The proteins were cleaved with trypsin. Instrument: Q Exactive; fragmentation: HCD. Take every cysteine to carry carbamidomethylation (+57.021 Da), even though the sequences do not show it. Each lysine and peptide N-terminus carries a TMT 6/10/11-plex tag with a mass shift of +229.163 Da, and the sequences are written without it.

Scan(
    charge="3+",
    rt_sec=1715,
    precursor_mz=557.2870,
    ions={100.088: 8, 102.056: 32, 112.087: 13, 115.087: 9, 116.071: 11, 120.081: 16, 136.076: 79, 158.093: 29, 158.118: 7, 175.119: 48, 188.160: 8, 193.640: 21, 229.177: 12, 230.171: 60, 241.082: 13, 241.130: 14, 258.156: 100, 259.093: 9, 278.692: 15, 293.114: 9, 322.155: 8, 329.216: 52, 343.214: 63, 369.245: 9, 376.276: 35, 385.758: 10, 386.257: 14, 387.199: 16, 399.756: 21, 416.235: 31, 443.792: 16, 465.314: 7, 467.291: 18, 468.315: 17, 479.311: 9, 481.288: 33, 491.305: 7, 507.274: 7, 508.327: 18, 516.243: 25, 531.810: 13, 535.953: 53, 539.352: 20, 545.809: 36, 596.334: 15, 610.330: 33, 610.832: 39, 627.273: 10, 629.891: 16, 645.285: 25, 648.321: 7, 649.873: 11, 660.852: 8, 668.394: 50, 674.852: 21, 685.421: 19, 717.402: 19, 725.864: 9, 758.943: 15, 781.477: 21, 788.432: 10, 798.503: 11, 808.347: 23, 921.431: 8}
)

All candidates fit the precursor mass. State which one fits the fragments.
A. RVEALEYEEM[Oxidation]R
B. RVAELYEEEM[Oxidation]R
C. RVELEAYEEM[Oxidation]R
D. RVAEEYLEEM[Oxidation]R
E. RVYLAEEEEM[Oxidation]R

B. Number of matched b and y ions: 10 for A, 12 for B, 6 for C, 9 for D and 7 for E.

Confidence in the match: very strong, 99%
Peak labels: 258.16 (y_2-64), 136.08 (immonium Y), 343.21 (b_4^2), 230.17 (intact tag), 535.95 (parent-64^3), 668.39 (b_4-17), 175.12 (y_1), 610.83 (b_8^2 13C), 545.81 (b_7^2), 481.29 (b_6^2), 610.33 (b_8^2), 102.06 (immonium E), 158.09 (y_1-17), 645.29 (y_5-64), 516.24 (y_4-64), 808.35 (y_6-64), 399.76 (b_5^2), 674.85 (b_9^2), 781.48 (b_5-17), 193.64 (b_1^2), 539.35 (b_3-17), 685.42 (b_4), 468.32 (b_2-17), 387.20 (y_3-64), 278.69 (b_3^2), 112.09 (immonium R-17), 798.50 (b_5), 921.43 (y_7-64), 322.16 (y_2)